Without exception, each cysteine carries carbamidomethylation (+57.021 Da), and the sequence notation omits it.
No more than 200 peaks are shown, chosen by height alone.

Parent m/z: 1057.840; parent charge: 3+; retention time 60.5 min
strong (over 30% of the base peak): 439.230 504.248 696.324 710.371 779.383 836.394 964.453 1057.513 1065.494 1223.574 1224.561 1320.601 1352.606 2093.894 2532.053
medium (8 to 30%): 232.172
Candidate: NNPIQEPSGPITNDSLAAESATQGGAFSQNR
Est. probability: 0.90
Modified residues: none; Formula: C131H207N41O51; Calculated monoisotopic mass: 3170.4865 Da; Share of listed intensity explained: 64%; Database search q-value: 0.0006; Source protein: Uncharacterized protein (ASPBRDRAFT_41242, A0A1L9UPA3); Protein positions: 25-55; Taxon: Aspergillus brasiliensis; Measured neutral mass: 3170.498 Da
Peaks accounted for: b4 at 439.23, y4 at 504.25, b6 at 696.32, y7 at 779.38, y8 at 836.39, y9 at 964.45, y10 at 1065.49, y12 at 1223.57, y13 at 1352.61

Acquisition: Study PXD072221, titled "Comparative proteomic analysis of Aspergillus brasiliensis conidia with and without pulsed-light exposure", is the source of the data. Sample source (organism): Aspergillus brasiliensis CBS 101740. Experimental condition: strain: CBS 101740; material: conidia; treatment: pulsed light; dose: 1.24 J/cm2. Digestion protease: trypsin. Data were collected on Q Exactive HF.